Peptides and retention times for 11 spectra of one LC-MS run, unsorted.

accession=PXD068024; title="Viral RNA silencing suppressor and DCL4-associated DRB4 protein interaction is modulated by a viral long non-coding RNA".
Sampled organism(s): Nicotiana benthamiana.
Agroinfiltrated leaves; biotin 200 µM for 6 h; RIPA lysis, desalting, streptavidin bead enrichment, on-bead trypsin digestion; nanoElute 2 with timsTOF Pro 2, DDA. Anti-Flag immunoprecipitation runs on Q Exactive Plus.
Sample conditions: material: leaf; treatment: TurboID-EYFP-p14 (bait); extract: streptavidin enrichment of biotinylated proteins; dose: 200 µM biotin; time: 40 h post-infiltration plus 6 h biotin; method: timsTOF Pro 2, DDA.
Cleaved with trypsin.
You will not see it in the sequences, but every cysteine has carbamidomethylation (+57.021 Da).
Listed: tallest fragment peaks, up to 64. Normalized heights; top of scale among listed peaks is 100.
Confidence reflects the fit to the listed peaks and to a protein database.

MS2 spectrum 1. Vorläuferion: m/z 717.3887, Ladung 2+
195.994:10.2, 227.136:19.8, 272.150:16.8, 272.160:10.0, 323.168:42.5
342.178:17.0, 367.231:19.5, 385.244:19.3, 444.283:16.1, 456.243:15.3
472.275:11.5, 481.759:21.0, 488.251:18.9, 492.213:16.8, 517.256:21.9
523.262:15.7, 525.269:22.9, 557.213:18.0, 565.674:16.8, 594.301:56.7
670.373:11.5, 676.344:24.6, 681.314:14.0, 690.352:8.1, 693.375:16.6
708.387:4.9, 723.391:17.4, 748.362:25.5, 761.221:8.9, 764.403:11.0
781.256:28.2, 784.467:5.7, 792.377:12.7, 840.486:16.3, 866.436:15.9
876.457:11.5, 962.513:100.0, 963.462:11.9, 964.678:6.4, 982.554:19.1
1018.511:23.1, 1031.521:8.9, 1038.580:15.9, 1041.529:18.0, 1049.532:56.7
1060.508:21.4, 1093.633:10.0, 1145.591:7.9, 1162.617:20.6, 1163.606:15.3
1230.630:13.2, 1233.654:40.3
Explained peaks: 523.262 is y4, 594.301 is y5, 693.375 is y6, 764.403 is y7, 962.513 is y9, 481.759 is y9^2, 1049.532 is y10, 525.269 is y10^2, 1162.617 is y11, 1233.654 is y12, 272.160 is b3, 385.244 is b4, 472.275 is b5, 670.373 is b7, 840.486 is b9, 676.344 is y6-17, 1031.521 is y10-18, 1145.591 is y11-17, 367.231 is b4-18, 723.391 is b8-18, 444.283 is a5, 708.387 is precursor-18^2
Peptide: SIALSPTAVAYANR, probability 0.99
RT (min): 25.7

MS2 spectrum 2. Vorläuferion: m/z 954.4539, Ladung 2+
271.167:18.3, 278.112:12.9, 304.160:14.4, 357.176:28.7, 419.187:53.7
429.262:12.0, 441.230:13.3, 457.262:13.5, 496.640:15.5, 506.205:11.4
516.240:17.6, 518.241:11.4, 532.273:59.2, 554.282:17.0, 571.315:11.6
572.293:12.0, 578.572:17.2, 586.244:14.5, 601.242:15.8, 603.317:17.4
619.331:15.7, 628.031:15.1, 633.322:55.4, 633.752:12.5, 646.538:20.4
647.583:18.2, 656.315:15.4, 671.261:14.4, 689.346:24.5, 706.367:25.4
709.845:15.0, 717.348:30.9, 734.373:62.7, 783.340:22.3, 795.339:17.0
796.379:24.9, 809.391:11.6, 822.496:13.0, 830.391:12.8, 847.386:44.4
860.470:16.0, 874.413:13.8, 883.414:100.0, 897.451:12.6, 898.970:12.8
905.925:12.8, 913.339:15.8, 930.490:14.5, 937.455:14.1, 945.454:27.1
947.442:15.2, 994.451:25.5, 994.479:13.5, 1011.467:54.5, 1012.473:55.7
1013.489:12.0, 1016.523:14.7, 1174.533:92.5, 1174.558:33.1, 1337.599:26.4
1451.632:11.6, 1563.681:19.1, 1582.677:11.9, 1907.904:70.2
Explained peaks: 304.160 is y2, 419.187 is y3, 532.273 is y4, 633.322 is y5, 796.379 is y6, 883.414 is y7, 1011.467 is y8, 1174.533 is y9, 1337.599 is y10, 1451.632 is y11, 847.386 is y13^2, 457.262 is b4, 571.315 is b5, 734.373 is b6, 897.451 is b7, 994.451 is y8-17, 1563.681 is y12-17, 554.282 is b5-17, 717.348 is b6-17, 945.454 is precursor-18^2, 1907.904 is precursor, 278.112 is int NY, 357.176 is int LEN, 1012.473 is y8 iso1
Peptide: TLLENYYQSYTLDER, probability 0.99
RT (min): 32.1

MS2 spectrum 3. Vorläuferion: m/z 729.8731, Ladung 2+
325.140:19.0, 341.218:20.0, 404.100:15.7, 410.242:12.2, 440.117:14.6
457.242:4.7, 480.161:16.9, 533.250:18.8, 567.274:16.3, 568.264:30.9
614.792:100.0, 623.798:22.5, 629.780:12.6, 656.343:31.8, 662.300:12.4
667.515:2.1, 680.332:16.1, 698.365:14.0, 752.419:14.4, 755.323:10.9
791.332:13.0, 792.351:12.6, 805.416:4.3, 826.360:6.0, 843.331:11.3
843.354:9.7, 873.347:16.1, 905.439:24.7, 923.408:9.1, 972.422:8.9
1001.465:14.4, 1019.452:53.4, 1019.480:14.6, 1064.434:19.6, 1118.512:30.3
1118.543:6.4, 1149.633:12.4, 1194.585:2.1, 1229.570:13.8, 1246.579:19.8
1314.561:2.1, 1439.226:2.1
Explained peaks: 533.250 is y4, 662.300 is y5, 791.332 is y6, 1019.452 is y8, 1118.512 is y9, 1246.579 is y10, 623.798 is y10^2, 680.332 is y11^2, 341.218 is b3, 1229.570 is y10-17, 614.792 is y10-18^2
Peptide: VLQVDIEEEQEK, probability 0.99
RT (min): 18.9

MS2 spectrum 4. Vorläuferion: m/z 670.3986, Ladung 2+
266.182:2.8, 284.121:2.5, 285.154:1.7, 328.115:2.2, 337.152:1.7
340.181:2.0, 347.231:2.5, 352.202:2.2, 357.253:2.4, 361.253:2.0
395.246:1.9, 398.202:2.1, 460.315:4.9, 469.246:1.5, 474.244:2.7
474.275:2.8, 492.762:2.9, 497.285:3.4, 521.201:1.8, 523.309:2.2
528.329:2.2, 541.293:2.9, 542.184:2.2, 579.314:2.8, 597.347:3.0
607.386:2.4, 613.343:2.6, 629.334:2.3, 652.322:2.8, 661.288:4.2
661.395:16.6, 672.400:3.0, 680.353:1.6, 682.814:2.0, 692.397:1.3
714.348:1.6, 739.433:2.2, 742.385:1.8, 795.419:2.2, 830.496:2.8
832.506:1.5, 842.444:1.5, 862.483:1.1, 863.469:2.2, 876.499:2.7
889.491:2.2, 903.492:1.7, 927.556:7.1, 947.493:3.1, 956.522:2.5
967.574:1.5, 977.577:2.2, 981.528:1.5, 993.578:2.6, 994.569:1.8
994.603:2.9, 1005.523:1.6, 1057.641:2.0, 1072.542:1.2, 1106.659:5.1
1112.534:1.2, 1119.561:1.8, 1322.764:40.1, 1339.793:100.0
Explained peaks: 347.231 is y3, 460.315 is y4, 830.496 is y8, 927.556 is y9, 528.329 is y10^2, 285.154 is b3, 993.578 is b10, 497.285 is b10^2, 1106.659 is b11, 597.347 is b12^2, 395.246 is b4-18, 862.483 is b9-18, 863.469 is b9-17, 661.395 is precursor-18^2, 1339.793 is precursor
Peptide: QGVKPGELAIISK, probability 0.99
RT (min): 20.3

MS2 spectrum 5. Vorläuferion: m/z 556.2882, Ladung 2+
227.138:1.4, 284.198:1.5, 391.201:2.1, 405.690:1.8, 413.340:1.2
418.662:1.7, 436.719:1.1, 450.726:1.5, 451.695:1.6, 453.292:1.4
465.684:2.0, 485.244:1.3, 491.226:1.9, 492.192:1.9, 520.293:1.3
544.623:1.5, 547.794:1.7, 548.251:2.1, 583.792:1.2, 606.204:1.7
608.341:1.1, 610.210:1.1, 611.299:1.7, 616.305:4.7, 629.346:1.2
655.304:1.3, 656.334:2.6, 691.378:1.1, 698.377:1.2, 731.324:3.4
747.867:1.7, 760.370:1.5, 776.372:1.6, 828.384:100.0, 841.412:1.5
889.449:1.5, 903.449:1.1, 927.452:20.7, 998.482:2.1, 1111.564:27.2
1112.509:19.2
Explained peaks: 616.305 is y5, 731.324 is y6, 828.384 is y7, 927.452 is y8, 998.482 is y9, 284.198 is b3, 405.690 is y7-18^2, 491.226 is y9-17^2
Peptide: LAVPDSEQPR, probability 0.99
RT (min): 11.9

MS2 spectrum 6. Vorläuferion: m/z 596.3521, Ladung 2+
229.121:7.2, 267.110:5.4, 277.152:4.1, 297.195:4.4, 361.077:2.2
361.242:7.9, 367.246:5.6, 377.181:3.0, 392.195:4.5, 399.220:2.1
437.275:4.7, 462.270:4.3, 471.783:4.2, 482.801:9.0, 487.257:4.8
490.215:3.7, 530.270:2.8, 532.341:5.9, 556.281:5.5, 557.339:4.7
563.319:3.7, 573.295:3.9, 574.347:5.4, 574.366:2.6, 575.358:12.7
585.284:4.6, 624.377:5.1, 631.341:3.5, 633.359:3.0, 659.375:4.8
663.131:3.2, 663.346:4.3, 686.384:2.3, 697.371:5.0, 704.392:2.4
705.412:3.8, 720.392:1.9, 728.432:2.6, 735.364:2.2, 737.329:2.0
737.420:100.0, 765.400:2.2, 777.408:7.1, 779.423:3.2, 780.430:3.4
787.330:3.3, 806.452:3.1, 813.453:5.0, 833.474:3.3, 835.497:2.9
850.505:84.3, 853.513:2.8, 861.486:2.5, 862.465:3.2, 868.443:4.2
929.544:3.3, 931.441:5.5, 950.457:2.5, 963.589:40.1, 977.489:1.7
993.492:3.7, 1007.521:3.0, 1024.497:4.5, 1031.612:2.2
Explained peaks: 361.242 is y3, 574.347 is y5, 737.420 is y6, 850.505 is y7, 963.589 is y8, 229.121 is b2, 557.339 is y5-17, 720.392 is y6-17, 833.474 is y7-17, 437.275 is b4-18, 813.453 is b7-18, 377.181 is int YNV
Peptide: EVIIYNVTLK, probability 0.99
RT (min): 31.5

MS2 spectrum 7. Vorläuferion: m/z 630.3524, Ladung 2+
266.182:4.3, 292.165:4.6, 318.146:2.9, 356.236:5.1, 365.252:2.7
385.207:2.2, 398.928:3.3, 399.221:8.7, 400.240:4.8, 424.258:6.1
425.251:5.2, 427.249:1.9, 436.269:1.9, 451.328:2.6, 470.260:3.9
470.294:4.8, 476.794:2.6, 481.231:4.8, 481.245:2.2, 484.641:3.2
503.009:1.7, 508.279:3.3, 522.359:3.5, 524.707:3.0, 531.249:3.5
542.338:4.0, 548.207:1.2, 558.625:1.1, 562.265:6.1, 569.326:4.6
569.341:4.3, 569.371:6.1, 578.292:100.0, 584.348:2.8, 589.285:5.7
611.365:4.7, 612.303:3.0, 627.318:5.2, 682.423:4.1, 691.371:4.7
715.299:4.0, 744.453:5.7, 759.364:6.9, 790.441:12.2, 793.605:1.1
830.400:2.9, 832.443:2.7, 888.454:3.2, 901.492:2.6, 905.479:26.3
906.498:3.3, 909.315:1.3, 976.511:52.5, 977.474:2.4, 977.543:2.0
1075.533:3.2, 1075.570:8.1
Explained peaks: 481.245 is y4, 578.292 is y5, 691.371 is y6, 790.441 is y7, 905.479 is y8, 976.511 is y9, 1075.570 is y10, 470.260 is b5, 569.326 is b6, 682.423 is b7, 292.165 is y2-18, 888.454 is y8-17, 266.182 is b3-18, 385.207 is int VADV, 399.221 is int LVAD
Peptide: ALVADVLPGNYK, probability 0.99
RT (min): 29.3

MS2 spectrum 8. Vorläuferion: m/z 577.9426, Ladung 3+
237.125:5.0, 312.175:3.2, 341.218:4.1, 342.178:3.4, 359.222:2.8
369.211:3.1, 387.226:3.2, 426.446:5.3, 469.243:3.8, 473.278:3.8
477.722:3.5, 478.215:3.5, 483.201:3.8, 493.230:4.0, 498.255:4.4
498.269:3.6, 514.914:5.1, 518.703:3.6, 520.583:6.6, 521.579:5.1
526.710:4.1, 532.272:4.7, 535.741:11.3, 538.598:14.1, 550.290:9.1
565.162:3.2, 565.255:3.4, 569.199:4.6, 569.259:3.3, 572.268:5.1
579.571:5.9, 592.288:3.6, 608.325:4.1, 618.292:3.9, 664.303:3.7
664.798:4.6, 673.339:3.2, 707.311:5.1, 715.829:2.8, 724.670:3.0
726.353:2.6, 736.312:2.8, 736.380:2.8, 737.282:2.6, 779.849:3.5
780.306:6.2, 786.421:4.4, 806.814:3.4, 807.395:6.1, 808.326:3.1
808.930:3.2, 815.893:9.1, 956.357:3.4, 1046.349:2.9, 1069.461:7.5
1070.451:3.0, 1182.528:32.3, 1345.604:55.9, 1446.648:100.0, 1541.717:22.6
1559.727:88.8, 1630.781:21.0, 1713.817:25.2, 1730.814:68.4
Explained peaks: 312.175 is y2, 498.255 is y3, 726.353 is y5, 477.722 is y7^2, 1069.461 is y8, 1182.528 is y9, 1345.604 is y10, 1446.648 is y11, 1559.727 is y12, 520.583 is y12^3, 1630.781 is y13, 815.893 is y13^2, 387.226 is b4, 550.290 is b5, 526.710 is y8-17^2, 664.303 is y10-18^2, 664.798 is y10-17^2, 1541.717 is y12-18, 369.211 is b4-18, 532.272 is b5-18, 572.268 is precursor-17^3, 493.230 is int TYID
Peptide: TALTYIDNNNNWHR, probability 0.99
RT (min): 19.6

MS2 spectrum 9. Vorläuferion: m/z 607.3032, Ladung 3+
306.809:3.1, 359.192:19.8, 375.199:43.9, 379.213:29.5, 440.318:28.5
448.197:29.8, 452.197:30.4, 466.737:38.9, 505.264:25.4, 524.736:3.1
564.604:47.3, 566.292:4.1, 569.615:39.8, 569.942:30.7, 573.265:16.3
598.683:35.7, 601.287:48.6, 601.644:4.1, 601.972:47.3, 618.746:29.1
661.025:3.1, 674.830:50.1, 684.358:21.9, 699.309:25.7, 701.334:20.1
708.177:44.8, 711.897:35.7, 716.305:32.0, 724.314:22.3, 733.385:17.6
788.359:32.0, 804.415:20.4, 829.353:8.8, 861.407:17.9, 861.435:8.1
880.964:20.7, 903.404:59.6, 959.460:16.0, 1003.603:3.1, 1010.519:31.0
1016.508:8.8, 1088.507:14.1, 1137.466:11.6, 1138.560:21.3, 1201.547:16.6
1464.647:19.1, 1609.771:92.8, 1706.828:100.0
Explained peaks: 359.192 is y3, 733.385 is y6, 804.415 is y7, 861.435 is y8, 1609.771 is y14, 1706.828 is y15, 959.460 is b8, 1201.547 is b11, 601.287 is b11^2, 674.830 is b12^2, 375.199 is int NFI, 699.309 is int PTAHYE
Peptide: IPTAHYEFGANFIDPK, probability 0.99
RT (min): 31.6

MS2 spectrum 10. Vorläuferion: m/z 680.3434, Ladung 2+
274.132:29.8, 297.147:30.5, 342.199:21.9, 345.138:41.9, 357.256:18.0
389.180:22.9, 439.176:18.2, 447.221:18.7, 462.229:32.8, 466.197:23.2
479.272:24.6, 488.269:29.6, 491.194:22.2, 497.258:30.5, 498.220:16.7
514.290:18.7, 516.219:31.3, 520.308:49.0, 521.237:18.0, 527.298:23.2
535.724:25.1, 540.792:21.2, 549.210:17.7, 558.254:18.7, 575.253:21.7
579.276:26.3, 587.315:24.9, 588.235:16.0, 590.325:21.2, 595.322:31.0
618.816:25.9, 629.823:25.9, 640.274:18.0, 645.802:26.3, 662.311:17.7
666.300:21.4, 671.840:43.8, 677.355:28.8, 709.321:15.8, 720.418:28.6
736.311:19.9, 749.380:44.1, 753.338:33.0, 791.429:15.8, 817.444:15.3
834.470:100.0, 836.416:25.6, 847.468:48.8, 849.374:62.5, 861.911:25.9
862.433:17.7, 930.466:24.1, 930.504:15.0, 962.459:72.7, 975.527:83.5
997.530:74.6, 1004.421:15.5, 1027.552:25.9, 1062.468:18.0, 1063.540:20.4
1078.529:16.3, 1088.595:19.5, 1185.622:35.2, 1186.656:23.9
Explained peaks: 357.256 is y3, 520.308 is y4, 720.418 is y6, 834.470 is y7, 997.530 is y8, 1185.622 is y10, 753.338 is b7, 590.325 is y5-17, 817.444 is y7-17, 540.792 is y9-18^2, 345.138 is b4-18, 736.311 is b7-17, 671.840 is precursor-17^2
Peptide: SSSTYNLSYPIK, probability 0.99
RT (min): 22.1

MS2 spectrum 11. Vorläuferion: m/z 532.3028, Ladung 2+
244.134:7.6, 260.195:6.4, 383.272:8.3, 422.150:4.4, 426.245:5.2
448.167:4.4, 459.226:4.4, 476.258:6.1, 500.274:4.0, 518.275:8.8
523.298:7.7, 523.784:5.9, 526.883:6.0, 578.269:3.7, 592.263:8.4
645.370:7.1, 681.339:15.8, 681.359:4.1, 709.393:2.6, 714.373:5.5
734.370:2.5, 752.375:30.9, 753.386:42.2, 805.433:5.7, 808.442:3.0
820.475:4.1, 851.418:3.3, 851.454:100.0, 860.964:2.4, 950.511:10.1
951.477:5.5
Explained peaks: 260.195 is y2, 518.275 is y4, 681.339 is y5, 752.375 is y6, 950.511 is y8, 734.370 is y6-18, 523.298 is precursor-18^2, 523.784 is precursor-17^2, 422.150 is int YEE
Peptide: LVVAYEELK, probability 0.99
RT (min): 23.6